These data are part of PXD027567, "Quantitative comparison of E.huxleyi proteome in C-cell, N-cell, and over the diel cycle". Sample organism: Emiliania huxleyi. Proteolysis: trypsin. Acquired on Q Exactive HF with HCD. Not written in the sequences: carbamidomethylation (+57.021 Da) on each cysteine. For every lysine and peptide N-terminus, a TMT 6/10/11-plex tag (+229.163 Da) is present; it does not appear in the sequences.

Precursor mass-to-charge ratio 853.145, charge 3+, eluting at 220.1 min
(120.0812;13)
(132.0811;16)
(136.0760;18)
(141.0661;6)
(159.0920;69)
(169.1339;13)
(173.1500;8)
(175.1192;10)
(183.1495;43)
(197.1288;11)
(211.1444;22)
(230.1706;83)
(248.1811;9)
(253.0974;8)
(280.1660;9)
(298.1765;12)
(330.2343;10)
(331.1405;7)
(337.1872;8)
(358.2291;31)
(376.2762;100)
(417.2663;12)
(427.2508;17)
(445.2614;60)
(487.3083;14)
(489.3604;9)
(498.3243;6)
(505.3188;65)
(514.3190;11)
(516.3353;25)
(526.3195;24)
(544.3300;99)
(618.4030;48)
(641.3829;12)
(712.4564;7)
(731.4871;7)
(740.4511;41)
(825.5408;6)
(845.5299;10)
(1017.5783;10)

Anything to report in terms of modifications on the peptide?
Yes. Reportable: oxidation on M12.

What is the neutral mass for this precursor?
Multiplying (m/z − 1.00728) by 3 gives a neutral mass of 2556.413 Da.

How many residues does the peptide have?
Number of residues: 19.

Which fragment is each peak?
376.28 is y1 +K; 505.32 is y2 +E; 618.40 is y3 +I; 731.49 is y4 +L; 845.53 is y5 +N; 1017.58 is y7 +GD; 358.23 is b1 +Q; 445.26 is b2 +S; 544.33 is b3 +V; 641.38 is b4 +P; 740.45 is b5 +V; 487.31 is y2-18; 427.25 is b2-18; 526.32 is b3-18; 330.23 is a1; 417.27 is a2; 516.34 is a3; 712.46 is a5; 169.13 is int(VP-28); 183.15 is int(LP-28); 197.13 is int(VP); 211.14 is int(LP); 280.17 is int(PLS-18); 298.18 is int(PLS); 331.14 is int(SGW); 159.09 is imm. W; 230.17 is tag ion

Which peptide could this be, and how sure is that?
QSVPVLPLSGWM(ox)GDNLIEK
Estimated confidence: 95%

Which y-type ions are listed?
y1, y2, y3, y4, y5 and y7.